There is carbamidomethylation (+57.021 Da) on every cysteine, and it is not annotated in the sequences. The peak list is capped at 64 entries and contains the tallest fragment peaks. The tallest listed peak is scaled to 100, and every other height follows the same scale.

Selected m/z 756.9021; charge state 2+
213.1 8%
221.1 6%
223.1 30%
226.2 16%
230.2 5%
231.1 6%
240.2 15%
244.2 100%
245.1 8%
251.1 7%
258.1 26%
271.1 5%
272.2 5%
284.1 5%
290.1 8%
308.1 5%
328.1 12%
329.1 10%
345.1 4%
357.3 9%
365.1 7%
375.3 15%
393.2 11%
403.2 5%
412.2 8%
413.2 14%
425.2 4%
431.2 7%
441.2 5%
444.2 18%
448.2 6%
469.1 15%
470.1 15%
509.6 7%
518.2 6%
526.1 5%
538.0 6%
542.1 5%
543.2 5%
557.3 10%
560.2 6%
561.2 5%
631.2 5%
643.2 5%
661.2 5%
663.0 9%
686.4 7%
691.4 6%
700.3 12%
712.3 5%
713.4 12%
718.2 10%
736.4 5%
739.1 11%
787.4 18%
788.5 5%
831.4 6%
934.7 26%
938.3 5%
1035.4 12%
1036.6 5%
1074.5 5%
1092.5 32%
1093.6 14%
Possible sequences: {"IGSYGTFTEISIPK": 0.99}
PTMs: none; Precursor mass error: +1.6 ppm; Explained intensity: 49%; Cleavages seen: 10 of 13; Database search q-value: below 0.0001; From protein: Anti-sigma-X factor RsiX (rsiX, P35166); Position in protein: 227-240; Measured neutral mass: 1511.790 Da; Order taken from the database: G2-S3, T6-F7, P13-K14
Annotation: y_2-H2O = 226.2; a_3 = 230.2; b_3-H2O = 240.2; y_2 = 244.2; b_3 = 258.1; y_3 = 357.3; a_4 = 393.2; b_4-H2O = 403.2; y_4 = 444.2; y_5 = 557.3; y_12-H2O++ = 663.0; y_6 = 686.4; y_13++ = 700.3; y_7 = 787.4; y_7 isotope = 788.5; b_9-H2O = 938.3; y_9 = 1035.4; y_9 isotope = 1036.6; y_10-H2O = 1074.5; y_10 = 1092.5; y_10 isotope = 1093.6

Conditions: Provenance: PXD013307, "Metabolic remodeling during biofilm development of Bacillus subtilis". The biological source of the sample is Bacillus subtilis subsp. subtilis NCIB 3610 = ATCC 6051 = DSM 10. Enzyme used for proteolysis: trypsin. How were the ions fragmented? By HCD. The fragment scans are low resolution (about ±0.5 m/z).